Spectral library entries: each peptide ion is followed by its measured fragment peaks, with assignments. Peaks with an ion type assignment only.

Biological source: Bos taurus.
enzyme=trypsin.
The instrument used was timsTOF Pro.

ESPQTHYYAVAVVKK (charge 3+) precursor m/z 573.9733
#1 275.208 / 6 = y(2)
#2 322.232 / 5 = y(6)^2+
#3 357.745 / 5 = y(7)^2+
#4 374.276 / 11 = y(3)
#5 473.348 / 10 = y(4)
#6 501.950 / 97 = y(13)^3+
#7 520.816 / 7 = y(9)^2+
#8 530.233 / 9 = b(9)-18^2+
#9 530.960 / 16 = y(14)^3+
#10 544.380 / 69 = y(5)
#11 567.970 / 100 = parent-18^3+
#12 580.825 / 4 = y(10)-17^2+
#13 589.342 / 6 = y(10)^2+
#14 627.290 / 8 = internal PQTHY
#15 639.864 / 19 = y(11)^2+
#16 643.451 / 31 = y(6)
#17 665.310 / 5 = b(12)-17^2+
#18 695.385 / 15 = y(12)-17^2+
#19 703.893 / 6 = y(12)^2+
#20 704.393 / 9 = y(12)^2+ isotope
#21 714.484 / 25 = y(7)
#22 752.419 / 96 = y(13)^2+
#23 795.943 / 9 = y(14)^2+
#24 825.350 / 8 = b(7)-18
#25 988.423 / 5 = b(8)-18
#26 1059.454 / 20 = b(9)-18
Assignment confidence: confident